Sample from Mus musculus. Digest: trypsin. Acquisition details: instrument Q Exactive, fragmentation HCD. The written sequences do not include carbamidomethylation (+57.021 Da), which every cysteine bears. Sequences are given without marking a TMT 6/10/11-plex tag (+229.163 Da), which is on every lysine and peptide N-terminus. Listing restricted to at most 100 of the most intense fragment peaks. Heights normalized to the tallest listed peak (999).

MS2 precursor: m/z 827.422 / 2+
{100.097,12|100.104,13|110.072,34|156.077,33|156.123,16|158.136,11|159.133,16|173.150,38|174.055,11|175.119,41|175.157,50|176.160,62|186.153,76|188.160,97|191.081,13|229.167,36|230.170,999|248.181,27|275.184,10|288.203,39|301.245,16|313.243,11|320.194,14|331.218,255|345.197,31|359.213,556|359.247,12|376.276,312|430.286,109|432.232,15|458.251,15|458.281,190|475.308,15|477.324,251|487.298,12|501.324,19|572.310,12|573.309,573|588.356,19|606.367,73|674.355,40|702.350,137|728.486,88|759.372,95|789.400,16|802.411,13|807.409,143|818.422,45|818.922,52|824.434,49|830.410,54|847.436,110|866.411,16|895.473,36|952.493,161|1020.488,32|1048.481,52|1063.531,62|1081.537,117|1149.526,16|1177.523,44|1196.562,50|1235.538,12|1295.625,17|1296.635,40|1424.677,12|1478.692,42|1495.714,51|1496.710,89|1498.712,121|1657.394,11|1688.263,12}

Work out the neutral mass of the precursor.
Mass (neutral) 1652.829 Da, computed as (m/z − 1.00728) × 2.

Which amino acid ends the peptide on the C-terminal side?
Lysine (K)

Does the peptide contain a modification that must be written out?
Yes, the following: dioxidation on W7.

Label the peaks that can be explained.
y1 376.276, y2 477.324, y3 606.367, y4 824.434, y5 895.473, y6 952.493, y7 1081.537, y8 1196.562, y9 1295.625, b1 359.213, b2 458.281, b3 573.309, b4 702.350, b5 759.372, b6 830.410, b7 1048.481, b8 1177.523, y1-NH3 359.247, y3-H2O 588.356, y4-NH3 807.409, y7-H2O 1063.531, a1 331.218, a2 430.286, a4 674.355, a6 802.411, a7 1020.488, a8 1149.526, p-H2O(2+) 818.422, cleaved tag 230.170, p-H2O(2+) isotope 818.922

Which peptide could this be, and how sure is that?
{"EVDEGAW[Dioxidation]ETK": "90%"}

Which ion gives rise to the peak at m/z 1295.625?
What appears at m/z 1295.625 is y9, namely the last 9 residues (VDEGAWETK), charge 1+.